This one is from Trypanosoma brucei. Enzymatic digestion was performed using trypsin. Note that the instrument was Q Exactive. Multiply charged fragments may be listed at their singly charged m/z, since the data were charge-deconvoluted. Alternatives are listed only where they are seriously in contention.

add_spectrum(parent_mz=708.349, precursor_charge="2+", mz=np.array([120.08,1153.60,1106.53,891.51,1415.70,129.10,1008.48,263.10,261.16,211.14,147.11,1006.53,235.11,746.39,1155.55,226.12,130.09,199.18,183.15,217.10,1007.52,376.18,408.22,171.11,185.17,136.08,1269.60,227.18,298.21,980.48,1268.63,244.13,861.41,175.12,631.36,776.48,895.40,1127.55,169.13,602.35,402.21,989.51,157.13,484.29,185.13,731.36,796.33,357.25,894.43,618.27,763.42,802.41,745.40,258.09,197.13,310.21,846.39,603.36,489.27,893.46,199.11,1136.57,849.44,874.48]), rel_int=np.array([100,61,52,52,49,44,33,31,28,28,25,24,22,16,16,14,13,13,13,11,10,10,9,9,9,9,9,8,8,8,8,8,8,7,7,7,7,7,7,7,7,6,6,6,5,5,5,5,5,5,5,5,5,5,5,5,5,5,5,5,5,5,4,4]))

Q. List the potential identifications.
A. FDFN[Deamidated]DRVLFNK - almost certain

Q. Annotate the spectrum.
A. 120.08 immonium F, 1153.60 y9+, 891.51 y7+, 1415.70 precursor+, 129.10 y1-H2O+, 1008.48 b8+, 263.10 b2+, 261.16 y2+, 147.11 y1+, 1006.53 y8+, 235.11 a2+, 1155.55 b9+, 130.09 y1-NH3+, 408.22 y3+, 1269.60 b10+, 980.48 a8+, 1268.63 y10+, 244.13 y2-NH3+, 776.48 y6+, 895.40 b7+, 1127.55 a9+, 989.51 y8-NH3+, 484.29 DRVL internal, 796.33 b6+, 1136.57 y9-NH3+, 874.48 y7-NH3+

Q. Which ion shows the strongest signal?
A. m/z 120.08 = immonium F; the immonium ion of phenylalanine.

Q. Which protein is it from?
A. Sodium stibogluconate resistance protein (Tb07.27E10.660, Q57ZF5), residues 410 to 420.

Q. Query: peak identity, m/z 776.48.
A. Assignment for m/z 776.48: y6+, i.e. the last 6 residues (RVLFNK), charge 1+.

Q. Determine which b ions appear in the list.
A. b2, b6, b7, b8, b9 and b10.